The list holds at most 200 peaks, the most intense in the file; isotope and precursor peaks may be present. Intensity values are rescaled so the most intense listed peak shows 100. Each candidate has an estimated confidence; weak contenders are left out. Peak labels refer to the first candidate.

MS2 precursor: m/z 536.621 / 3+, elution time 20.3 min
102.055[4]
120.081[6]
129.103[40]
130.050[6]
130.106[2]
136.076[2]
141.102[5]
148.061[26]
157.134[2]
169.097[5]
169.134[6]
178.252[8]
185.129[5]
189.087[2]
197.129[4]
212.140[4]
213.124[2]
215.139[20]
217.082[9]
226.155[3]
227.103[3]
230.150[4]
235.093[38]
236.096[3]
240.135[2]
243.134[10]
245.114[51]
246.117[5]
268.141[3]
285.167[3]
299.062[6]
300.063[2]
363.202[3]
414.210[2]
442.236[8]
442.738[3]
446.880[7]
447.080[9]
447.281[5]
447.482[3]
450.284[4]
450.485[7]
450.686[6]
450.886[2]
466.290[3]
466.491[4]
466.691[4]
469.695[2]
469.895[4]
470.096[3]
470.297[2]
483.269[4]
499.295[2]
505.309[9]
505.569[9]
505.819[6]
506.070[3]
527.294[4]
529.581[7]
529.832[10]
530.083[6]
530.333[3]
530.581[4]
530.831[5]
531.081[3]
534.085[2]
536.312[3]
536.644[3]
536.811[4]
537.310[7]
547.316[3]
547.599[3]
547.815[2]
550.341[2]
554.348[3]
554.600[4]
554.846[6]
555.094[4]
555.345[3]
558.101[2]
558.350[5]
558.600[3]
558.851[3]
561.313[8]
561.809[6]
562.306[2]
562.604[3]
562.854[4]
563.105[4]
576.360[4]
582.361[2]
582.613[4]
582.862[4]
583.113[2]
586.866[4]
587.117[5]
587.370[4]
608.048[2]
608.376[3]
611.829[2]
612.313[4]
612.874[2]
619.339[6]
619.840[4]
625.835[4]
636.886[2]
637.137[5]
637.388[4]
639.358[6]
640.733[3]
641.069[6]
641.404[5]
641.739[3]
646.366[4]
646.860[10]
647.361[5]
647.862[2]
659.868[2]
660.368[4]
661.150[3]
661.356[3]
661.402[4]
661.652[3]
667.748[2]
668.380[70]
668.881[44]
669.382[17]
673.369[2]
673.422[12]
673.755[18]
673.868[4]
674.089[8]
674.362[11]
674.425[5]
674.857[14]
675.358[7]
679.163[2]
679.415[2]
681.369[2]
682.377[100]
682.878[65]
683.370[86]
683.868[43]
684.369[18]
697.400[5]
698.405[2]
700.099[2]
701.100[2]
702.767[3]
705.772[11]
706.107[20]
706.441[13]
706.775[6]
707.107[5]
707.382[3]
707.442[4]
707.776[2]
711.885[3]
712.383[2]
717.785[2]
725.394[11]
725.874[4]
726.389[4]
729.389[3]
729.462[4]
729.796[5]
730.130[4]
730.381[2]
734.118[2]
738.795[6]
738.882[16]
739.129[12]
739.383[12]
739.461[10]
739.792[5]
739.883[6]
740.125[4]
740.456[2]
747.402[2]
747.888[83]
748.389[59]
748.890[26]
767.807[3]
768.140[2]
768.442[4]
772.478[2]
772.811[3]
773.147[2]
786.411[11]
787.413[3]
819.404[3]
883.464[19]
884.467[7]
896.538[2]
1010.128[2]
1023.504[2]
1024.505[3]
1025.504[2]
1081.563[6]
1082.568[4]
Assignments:
682.38: b13^2+
683.37: y13^2+
747.89: y14^2+
682.88: b13^2+ isotope
748.39: y14^2+ isotope
245.11: y2
683.87: y13^2+ isotope
748.89: y14^2+ 2nd isotope
148.06: y1
215.14: a2
883.46: y9
684.37: y13^2+ 2nd isotope
738.88: y14-H2O^2+
674.86: y13-NH3^2+
739.38: y14-H2O^2+ isotope
674.36: y13-H2O^2+
786.41: y8
725.39: b6
243.13: b2
646.86: b12^2+
442.24: y9^2+
884.47: y9 isotope
675.36: y13-NH3^2+ isotope
130.05: y1-H2O
1081.56: y11
619.34: y12^2+
739.88: y14-H2O^2+ 2nd isotope
169.10: int. AP
141.10: int. AP-CO
697.40: a6
647.36: b12^2+ isotope
246.12: y2 isotope
673.87: b13-NH3^2+
102.06: immonium E
1082.57: y11 isotope
527.29: b4
483.27: int. QRPT
619.84: y12^2+ isotope
442.74: y9^2+ isotope
787.41: y8 isotope
729.39: y7
285.17: int. QR
227.10: y2-H2O
363.20: b6^2+
707.38: b6-H2O
673.37: b13-H2O^2+
414.21: int. EQR
698.41: a6 isotope
647.86: b12^2+ 2nd isotope
Match: IEQRPTPGSRLGAPE
ID confidence: 99%
Other contenders: none in contention
Modifications: none | Explained intensity: 50% | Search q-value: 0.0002 | Protein: FERM, ARHGEF and pleckstrin domain-containing protein 1 (FARP1, Q9Y4F1) | Residues: 4-18 | Residues whose order the peaks leave open: P5-T6, S9-G12

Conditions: Material from Homo sapiens was analysed. Experimental condition: material: cell lysate affinity pull-down; extract: anti-HA pull-down. Protein cleavage by Glu-C. The spectra come from Orbitrap Fusion Lumos, and fragmentation was by HCD.